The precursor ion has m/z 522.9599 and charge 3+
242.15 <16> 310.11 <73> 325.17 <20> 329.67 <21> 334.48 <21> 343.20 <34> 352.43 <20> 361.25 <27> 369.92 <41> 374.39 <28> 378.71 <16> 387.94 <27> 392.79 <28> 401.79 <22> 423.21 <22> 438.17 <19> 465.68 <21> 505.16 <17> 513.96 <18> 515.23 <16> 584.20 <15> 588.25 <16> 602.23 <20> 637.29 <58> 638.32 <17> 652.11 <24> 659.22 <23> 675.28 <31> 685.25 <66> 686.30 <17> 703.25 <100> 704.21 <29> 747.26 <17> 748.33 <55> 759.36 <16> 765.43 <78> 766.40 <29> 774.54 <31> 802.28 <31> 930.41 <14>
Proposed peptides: {"GFRPGSTVQLTIYK": 0.99}
Modifications: none
Calculated monoisotopic mass: 1565.8566 Da
Precursor error: +0.8 ppm
Share of listed intensity explained: 66%
Backbone bonds with an ion: 8 of 13
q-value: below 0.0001
From protein: Uncharacterized protein YrpD (yrpD, O05411)
Species: Bacillus subtilis
Neutral mass: 1565.858 Da
Order taken from the database: G1-R3, P4-G5, L10-T11, Y13-K14
Matched peaks: 310.11: y(2)+, 343.20: b(7)-H2O++ or b(3)-H2O+, 352.43: b(7)++, 361.25: b(3)+, 392.79: b(8)-H2O++, 401.79: b(8)++, 423.21: y(3)+, 465.68: b(9)++, 515.23: b(5)+, 584.20: b(6)-H2O+, 602.23: b(6)+, 637.29: y(5)+, 638.32: y(5)+ iso1, 685.25: b(7)-H2O+, 686.30: b(7)-H2O+ iso1, 703.25: b(7)+, 704.21: b(7)+ iso1, 748.33: y(6)-NH3+, 765.43: y(6)+, 766.40: y(6)+ iso1, 802.28: b(8)+, 930.41: b(9)+

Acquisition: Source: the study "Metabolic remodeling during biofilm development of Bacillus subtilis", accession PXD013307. Sample from Bacillus subtilis subsp. subtilis NCIB 3610 = ATCC 6051 = DSM 10. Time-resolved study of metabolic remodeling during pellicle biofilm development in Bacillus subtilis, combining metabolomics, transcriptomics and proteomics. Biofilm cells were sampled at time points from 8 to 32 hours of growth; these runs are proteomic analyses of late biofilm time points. Recorded for this sample: strain: NCIB 3610; material: pellicle biofilm cells; time: 28 h. Proteolytic enzyme: trypsin. Tandem mass spectra were obtained by HCD. Fragment tolerance: 0.5 m/z.